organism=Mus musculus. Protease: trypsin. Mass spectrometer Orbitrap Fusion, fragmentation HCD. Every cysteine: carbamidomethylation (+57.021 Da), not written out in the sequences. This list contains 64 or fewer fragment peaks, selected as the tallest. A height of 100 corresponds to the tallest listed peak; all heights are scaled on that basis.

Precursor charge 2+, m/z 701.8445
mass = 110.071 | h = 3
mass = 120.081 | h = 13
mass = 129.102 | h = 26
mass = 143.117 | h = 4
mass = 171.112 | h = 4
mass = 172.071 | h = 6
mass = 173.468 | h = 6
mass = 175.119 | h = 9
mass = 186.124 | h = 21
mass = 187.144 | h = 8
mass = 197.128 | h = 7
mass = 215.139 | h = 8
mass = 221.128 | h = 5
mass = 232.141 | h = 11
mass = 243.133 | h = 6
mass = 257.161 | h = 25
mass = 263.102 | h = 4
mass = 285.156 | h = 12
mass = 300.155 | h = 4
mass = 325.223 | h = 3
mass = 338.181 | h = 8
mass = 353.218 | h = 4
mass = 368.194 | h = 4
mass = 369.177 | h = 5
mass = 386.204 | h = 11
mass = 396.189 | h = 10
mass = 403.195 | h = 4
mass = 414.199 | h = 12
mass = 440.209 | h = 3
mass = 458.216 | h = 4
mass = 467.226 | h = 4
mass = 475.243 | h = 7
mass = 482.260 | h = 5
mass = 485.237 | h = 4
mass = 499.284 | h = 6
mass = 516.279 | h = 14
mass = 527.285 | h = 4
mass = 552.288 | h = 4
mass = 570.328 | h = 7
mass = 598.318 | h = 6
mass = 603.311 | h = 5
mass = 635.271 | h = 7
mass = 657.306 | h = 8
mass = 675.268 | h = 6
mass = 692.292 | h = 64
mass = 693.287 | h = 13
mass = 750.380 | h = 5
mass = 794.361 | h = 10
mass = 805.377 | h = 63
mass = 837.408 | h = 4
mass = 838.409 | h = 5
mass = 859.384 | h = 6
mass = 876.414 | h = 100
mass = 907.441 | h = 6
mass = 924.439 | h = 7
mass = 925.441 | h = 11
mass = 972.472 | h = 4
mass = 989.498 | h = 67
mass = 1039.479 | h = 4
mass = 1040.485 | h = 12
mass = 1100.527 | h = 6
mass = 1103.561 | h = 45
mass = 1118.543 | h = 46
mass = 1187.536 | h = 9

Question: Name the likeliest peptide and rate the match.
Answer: GGGLELALGCHYR
Confidence: 0.90

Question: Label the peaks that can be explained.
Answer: 110.07: imm(H); 143.12: int(GL-CO); 171.11: int(GL); 172.07: b(3); 175.12: y(1); 215.14: int(LE-CO); 243.13: int(LE); 257.16: a(4); 285.16: b(4); 300.16: int(GLE); 338.18: y(2); 386.20: a(5); 396.19: b(5)-H2O; 403.20: y(6)(2+); 414.20: b(5); 458.22: y(3)-NH3; 475.24: y(3); 499.28: a(6); 527.29: b(6); 570.33: a(7); 598.32: b(7); 635.27: y(4); 675.27: y(5)-NH3; 692.29: y(5); 805.38: y(6); 859.38: y(7)-NH3; 876.41: y(7); 972.47: y(8)-NH3; 989.50: y(8); 1100.53: y(9)-H2O; 1118.54: y(9)

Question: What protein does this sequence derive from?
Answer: Peroxisomal bifunctional enzyme (Ehhadh, Q9DBM2), residues 98 to 110.